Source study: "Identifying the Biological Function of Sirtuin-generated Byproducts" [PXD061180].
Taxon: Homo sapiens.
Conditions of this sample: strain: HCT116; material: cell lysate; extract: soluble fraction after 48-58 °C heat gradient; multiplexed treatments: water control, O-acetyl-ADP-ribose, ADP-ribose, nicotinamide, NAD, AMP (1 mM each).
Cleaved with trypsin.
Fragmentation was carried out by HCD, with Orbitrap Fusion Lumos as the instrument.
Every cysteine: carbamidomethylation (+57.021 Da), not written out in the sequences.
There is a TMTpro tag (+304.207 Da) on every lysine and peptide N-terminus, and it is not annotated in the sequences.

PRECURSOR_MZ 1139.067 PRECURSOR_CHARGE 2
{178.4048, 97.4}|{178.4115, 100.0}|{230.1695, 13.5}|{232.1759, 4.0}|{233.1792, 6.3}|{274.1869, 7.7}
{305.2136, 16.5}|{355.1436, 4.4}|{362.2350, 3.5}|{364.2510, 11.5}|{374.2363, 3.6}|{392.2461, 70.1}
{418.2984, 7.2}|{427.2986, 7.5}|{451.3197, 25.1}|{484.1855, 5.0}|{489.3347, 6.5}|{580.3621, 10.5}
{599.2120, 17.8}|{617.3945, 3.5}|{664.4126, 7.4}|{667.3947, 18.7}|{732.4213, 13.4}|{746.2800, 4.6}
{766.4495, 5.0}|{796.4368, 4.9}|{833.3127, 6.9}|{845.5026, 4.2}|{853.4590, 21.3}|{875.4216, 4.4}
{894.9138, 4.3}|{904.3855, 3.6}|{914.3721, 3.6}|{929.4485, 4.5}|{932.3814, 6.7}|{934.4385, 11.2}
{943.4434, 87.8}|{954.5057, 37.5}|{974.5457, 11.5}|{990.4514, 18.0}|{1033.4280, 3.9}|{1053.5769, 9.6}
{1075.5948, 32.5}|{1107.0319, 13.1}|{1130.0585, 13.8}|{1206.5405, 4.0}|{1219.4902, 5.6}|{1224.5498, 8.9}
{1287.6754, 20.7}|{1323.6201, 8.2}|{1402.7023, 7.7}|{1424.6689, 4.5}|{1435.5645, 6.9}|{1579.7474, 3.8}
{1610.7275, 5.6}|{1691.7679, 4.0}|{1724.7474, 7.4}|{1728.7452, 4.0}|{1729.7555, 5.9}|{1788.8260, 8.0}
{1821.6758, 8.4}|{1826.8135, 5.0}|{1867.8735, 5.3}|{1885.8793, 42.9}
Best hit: SPPCEDFSVTGESEK [0.99]
Matched intensity: 55%
Neutral mass: 2276.119 Da
Order taken from the database: C4-E5, F7-S8
Labelled peaks:
305.2136  cleaved tag
355.1436  PPC internal
364.2510  a1
392.2461  b1
451.3197  y1
484.1855  PPCE internal
580.3621  y2
599.2120  PPCED internal
667.3947  y3
746.2800  PPCEDF internal
796.4368  y4
853.4590  y5
875.4216  b5
894.9138  y13^2
934.4385  y14-H2O^2
943.4434  y14^2
954.5057  y6
990.4514  b6
1053.5769  y7
1130.0585  precursor-H2O^2
1206.5405  b8-H2O
1224.5498  b8
1287.6754  y9
1323.6201  b9
1402.7023  y10
1424.6689  b10
1610.7275  b12
1691.7679  y12
1788.8260  y13
1826.8135  b14
1867.8735  y14-H2O
1885.8793  y14